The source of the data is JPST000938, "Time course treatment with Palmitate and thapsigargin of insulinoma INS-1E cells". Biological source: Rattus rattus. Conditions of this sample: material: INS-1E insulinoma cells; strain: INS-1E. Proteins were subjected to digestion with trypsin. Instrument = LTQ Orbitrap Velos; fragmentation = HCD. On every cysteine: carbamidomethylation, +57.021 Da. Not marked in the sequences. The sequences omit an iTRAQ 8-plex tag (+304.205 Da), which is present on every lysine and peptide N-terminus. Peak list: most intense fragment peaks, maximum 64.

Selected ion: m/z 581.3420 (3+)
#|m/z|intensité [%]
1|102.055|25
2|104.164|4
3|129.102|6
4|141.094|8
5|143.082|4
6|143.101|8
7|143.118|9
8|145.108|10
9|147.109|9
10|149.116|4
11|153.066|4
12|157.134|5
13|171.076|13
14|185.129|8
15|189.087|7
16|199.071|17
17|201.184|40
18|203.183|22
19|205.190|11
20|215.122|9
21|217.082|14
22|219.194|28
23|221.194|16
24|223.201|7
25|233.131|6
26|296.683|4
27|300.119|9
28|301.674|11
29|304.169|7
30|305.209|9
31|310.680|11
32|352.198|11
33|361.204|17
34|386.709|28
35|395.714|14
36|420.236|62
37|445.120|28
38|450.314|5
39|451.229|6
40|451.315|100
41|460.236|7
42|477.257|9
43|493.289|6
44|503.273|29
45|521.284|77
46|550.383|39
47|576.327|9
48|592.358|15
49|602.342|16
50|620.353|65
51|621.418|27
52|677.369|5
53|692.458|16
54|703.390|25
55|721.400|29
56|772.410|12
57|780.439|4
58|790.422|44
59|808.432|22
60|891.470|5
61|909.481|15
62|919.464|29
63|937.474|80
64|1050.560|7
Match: DTVTSELAAVK 0.99
Molecular formula: C62[13C]14H132N18[15N]2O25
Calculated monoisotopic mass: 1741.0083 Da
Mass error: -2.4 ppm
Protein match: Mitogen-activated protein kinase kinase kinase kinase (Map4k2, A6HZG5)
Position in protein: 35-45
Observed mass: 1741.004 Da
Annotation: 102.055 is immonium E; 143.082 is int. AA; 157.134 is int. LA-CO; 171.076 is int. TS-H2O; 185.129 is int. LA; 189.087 is int. TS; 199.071 is int. SE-H2O; 217.082 is int. SE; 305.209 is tag ion; 420.236 is b1+; 451.315 is y1+; 493.289 is a2+; 503.273 is b2-H2O+; 521.284 is b2+; 550.383 is y2+; 592.358 is a3+; 602.342 is b3-H2O+; 620.353 is b3+; 621.418 is y3+; 692.458 is y4+; 703.390 is b4-H2O+; 721.400 is b4+; 780.439 is a5+; 790.422 is b5-H2O+; 808.432 is b5+; 909.481 is a6+; 919.464 is b6-H2O+; 937.474 is b6+; 1050.560 is b7+